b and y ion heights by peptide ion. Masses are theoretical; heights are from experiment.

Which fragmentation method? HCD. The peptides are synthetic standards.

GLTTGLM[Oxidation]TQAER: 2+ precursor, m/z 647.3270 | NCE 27
mz 171.113 intensity 259 (b2)
mz 175.119 intensity 105 (y1)
mz 272.160 intensity 247 (b3)
mz 304.162 intensity 103 (y2)
mz 373.208 intensity 55 (b4)
mz 375.199 intensity 197 (y3)
mz 376.174 intensity 38 (y6(2+))
mz 430.230 intensity 52 (b5)
mz 432.716 intensity 60 (y7(2+))
mz 461.227 intensity 84 (y8(2+))
mz 503.257 intensity 162 (y4)
mz 511.750 intensity 505 (y9(2+))
mz 543.314 intensity 50 (b6)
mz 562.274 intensity 548 (y10(2+))
mz 604.305 intensity 422 (y5)
mz 618.816 intensity 15 (y11(2+))
mz 690.349 intensity 28 (b7)
mz 751.340 intensity 573 (y6)
mz 791.397 intensity 12 (b8)
mz 864.424 intensity 291 (y7)
mz 919.455 intensity 13 (b9)
mz 921.446 intensity 1000 (y8)
mz 1022.494 intensity 533 (y9)
mz 1119.535 intensity 9 (b11)
mz 1123.541 intensity 250 (y10)

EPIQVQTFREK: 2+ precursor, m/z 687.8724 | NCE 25
mz 147.113 intensity 92 (y1)
mz 227.103 intensity 63 (b2)
mz 276.155 intensity 82 (y2)
mz 340.187 intensity 21 (b3)
mz 432.257 intensity 159 (y3)
mz 454.253 intensity 22 (y7(2+))
mz 468.245 intensity 142 (b4)
mz 518.283 intensity 241 (y8(2+))
mz 550.298 intensity 74 (b9(2+))
mz 567.314 intensity 144 (b5)
mz 574.825 intensity 363 (y9(2+))
mz 579.325 intensity 186 (y4)
mz 614.820 intensity 95 (b10(2+))
mz 623.351 intensity 758 (y10(2+))
mz 680.373 intensity 542 (y5)
mz 695.372 intensity 60 (b6)
mz 796.420 intensity 12 (b7)
mz 808.431 intensity 1000 (y6)
mz 907.500 intensity 717 (y7)
mz 1035.558 intensity 477 (y8)
mz 1099.589 intensity 38 (b9)
mz 1148.642 intensity 145 (y9)
mz 1228.632 intensity 87 (b10)

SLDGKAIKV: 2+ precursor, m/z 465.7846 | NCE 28
mz 118.086 intensity 155 (y1)
mz 201.123 intensity 630 (b2)
mz 246.181 intensity 303 (y2)
mz 308.213 intensity 63 (y6(2+))
mz 316.150 intensity 162 (b3)
mz 359.265 intensity 53 (y3)
mz 365.727 intensity 263 (y7(2+))
mz 407.245 intensity 79 (b8(2+))
mz 422.269 intensity 206 (y8(2+))
mz 430.302 intensity 112 (y4)
mz 501.267 intensity 71 (b5)
mz 558.397 intensity 37 (y5)
mz 572.304 intensity 186 (b6)
mz 615.419 intensity 276 (y6)
mz 685.388 intensity 301 (b7)
mz 730.446 intensity 1000 (y7)
mz 813.483 intensity 54 (b8)
mz 843.530 intensity 21 (y8)

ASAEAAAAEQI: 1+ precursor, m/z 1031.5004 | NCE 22
mz 260.160 intensity 75 (y2)
mz 359.156 intensity 50 (b4)
mz 389.203 intensity 48 (y3)
mz 430.193 intensity 143 (b5)
mz 460.240 intensity 58 (y4)
mz 501.230 intensity 434 (b6)
mz 531.277 intensity 262 (y5)
mz 572.267 intensity 926 (b7)
mz 602.314 intensity 184 (y6)
mz 643.305 intensity 901 (b8)
mz 673.352 intensity 121 (y7)
mz 772.347 intensity 1000 (b9)
mz 802.394 intensity 41 (y8)
mz 873.431 intensity 35 (y9)
mz 900.406 intensity 642 (b10)
mz 960.463 intensity 6 (y10)